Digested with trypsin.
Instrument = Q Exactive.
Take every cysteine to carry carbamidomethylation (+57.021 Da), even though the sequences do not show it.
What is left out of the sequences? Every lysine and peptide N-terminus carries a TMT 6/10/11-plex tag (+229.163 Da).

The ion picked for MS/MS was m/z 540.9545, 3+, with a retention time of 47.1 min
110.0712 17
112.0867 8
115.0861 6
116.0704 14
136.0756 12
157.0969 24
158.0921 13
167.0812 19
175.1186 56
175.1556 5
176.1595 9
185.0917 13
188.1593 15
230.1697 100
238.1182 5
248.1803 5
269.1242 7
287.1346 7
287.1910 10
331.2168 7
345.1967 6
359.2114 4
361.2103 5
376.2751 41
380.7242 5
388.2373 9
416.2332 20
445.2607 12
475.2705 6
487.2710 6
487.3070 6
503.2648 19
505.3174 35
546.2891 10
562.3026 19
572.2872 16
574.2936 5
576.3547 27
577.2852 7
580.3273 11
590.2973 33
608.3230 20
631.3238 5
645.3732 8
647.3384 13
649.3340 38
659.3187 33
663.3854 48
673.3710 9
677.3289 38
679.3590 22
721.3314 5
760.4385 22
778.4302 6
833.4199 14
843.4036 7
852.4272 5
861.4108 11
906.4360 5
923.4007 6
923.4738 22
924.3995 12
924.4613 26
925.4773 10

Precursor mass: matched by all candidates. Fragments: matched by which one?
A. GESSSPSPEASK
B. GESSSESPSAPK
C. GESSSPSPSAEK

GESSSPSPSAEK, labeled C. Matched b and y ions: 10 for A, 6 for B and 12 for C.

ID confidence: very strong, 99%
Explained peaks: whole tag = 230.1697, b1 = 287.1910, y1 = 376.2751, y5 2+ = 380.7242, a2 = 388.2373, b2 = 416.2332, a3 = 475.2705, y2-H2O = 487.3070, b3 = 503.2648, y2 = 505.3174, a4 = 562.3026, b4-H2O = 572.2872, y3 = 576.3547, b4 = 590.2973, y4-H2O = 645.3732, a5 = 649.3340, b5-H2O = 659.3187, y4 = 663.3854, b5 = 677.3289, y5 = 760.4385, a7 = 833.4199, b7-H2O = 843.4036, b7 = 861.4108